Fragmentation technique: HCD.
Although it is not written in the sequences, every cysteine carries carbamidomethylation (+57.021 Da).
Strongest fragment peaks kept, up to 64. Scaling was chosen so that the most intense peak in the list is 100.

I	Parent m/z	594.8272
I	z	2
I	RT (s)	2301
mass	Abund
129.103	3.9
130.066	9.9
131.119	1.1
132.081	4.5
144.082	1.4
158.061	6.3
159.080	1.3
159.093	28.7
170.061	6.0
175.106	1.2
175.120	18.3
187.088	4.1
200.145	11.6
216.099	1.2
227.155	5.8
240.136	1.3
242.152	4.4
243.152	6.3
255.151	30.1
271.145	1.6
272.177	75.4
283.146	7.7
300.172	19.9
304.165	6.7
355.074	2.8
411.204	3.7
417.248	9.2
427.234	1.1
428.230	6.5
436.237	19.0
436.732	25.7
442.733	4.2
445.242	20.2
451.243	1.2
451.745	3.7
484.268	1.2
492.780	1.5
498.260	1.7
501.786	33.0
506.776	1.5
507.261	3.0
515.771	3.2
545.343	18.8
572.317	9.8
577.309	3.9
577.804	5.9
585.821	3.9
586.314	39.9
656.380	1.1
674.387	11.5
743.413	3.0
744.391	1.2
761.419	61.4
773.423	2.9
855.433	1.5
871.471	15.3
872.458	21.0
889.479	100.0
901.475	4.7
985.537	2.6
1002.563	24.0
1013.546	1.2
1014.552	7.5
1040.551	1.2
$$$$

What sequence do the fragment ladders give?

Charge 2+ and m/z 594.8272 put the neutral mass of the precursor at 1187.640 Da.

y series, C-terminal residue first, counted from water plus a proton (19.018):
y1 175.120: +156.102 = R
y2 304.165: +129.045 = E
y3 417.248: +113.083 = L/I
y4 545.343: +128.095 = K
y5 674.387: +129.044 = E
y6 761.419: +87.032 = S
y7 889.479: +128.060 = Q
y8 1002.563: +113.084 = L/I
What is left from the last y ion to MH+: 186.08 = W

The b ions, taken from the N-terminus, build up from a proton (1.007):
b2 300.172: +299.165 = a gap that could be L/I + W
b3 428.230: +128.058 = Q

This spectrum was matched to WLQSEKLER, which has a computed mass of 1187.630 Da. The masses do not tell L from I, so that choice is not read from the ladders.

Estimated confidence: 99%
Interpreted peaks: 889.48 y7, 272.18 a2, 761.42 y6, 586.31 parent-NH3++, 501.79 y8++, 159.09 imm W, 436.73 y7-NH3++, 1002.56 y8, 872.46 y7-NH3, 445.24 y7++, 300.17 b2, 436.24 y7-H2O++, 545.34 y4, 175.12 y1, 871.47 y7-H2O, 674.39 y5, 417.25 y3, 304.17 y2, 428.23 b3, 242.15 internal-LQ, 585.82 parent-H2O++, 411.20 b3-NH3, 743.41 y6-H2O, 985.54 y8-NH3, 492.78 y8-H2O++, 216.10 internal-QS, 744.39 y6-NH3, 656.38 y5-H2O